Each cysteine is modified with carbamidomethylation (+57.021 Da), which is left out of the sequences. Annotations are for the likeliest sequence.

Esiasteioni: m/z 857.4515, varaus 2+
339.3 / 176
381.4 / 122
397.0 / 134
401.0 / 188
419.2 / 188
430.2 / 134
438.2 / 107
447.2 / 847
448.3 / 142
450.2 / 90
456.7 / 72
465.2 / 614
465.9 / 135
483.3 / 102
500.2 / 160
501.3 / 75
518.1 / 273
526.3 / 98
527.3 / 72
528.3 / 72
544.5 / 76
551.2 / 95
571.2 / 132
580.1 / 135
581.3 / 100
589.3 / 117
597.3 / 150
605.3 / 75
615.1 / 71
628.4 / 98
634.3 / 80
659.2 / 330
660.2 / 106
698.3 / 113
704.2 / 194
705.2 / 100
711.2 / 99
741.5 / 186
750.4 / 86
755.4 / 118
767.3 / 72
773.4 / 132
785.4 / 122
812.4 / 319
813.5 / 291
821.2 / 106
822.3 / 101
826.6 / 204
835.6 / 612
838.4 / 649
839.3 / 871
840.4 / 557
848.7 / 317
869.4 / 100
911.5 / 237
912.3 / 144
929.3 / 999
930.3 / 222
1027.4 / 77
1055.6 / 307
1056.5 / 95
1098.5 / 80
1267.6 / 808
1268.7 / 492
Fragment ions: 447.2 y_4, 448.3 y_4 iso1, 465.2 y_9++, 615.1 y_12++, 634.3 b_13++, 659.2 y_6, 660.2 y_6 iso1, 750.4 y_15++, 767.3 b_8-H2O, 785.4 b_8, 848.7 precursor-H2O++, 929.3 y_9, 930.3 y_9 iso1, 1027.4 y_10-NH3, 1055.6 b_11, 1056.5 b_11 iso1, 1267.6 b_13, 1268.7 b_13 iso1
Best match: TITVALADGGRPDNTGR [0.85] / other [0.15]
Elemental formula: C70H120N24O26; Monoisotopic mass: 1712.8806 Da; Measured neutral mass: 1712.888 Da

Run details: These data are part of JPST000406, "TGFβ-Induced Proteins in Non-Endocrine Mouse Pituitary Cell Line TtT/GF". This one is from Mus musculus. Proteins were digested with trypsin. Data acquired on LTQ Orbitrap. Expect fragment mass errors of up to 0.5 m/z.